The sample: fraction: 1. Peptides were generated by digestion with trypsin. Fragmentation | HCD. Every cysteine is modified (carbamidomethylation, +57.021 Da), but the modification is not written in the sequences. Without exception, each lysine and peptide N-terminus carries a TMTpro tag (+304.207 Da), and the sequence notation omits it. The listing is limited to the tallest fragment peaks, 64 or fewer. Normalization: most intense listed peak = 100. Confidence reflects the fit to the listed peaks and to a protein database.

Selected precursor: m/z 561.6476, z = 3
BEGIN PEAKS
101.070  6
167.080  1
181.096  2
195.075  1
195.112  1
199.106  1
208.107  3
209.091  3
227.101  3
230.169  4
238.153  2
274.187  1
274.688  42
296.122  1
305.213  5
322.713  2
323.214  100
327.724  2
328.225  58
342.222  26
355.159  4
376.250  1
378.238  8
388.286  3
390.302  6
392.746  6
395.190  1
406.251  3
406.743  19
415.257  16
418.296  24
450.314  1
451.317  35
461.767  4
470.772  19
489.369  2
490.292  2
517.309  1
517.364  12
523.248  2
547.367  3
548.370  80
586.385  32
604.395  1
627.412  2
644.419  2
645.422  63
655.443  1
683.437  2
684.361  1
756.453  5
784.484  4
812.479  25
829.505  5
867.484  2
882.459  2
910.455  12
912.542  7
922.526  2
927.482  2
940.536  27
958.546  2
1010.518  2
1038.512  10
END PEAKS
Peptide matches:
1. LVS[+79.9663]PEQPPK (0.95)
PTMs: phosphorylation on S3; Explained intensity: 70%; Precursor neutral mass: 1681.921 Da; Order not shown by the fragments: P4-E5
Annotation: imm Q = 101.070 | internal PP = 195.112 | internal PE-CO = 199.106 | internal PE-H2O = 209.091 | internal PE = 227.101 | y2++ = 274.688 | tag ion = 305.213 | y3++ = 323.214 | internal PEQ = 355.159 | a1 = 390.302 | b1 = 418.296 | y1 = 451.317 | a2 = 489.369 | b2 = 517.364 | y2 = 548.370 | b3-H3PO4 = 586.385 | y3-H2O = 627.412 | y3 = 645.422 | b4-H3PO4 = 683.437 | b3 = 684.361 | y4-NH3 = 756.453 | b5-H3PO4 = 812.479 | a5 = 882.459 | b5 = 910.455 | b6-H3PO4 = 940.536 | a6 = 1010.518 | b6 = 1038.512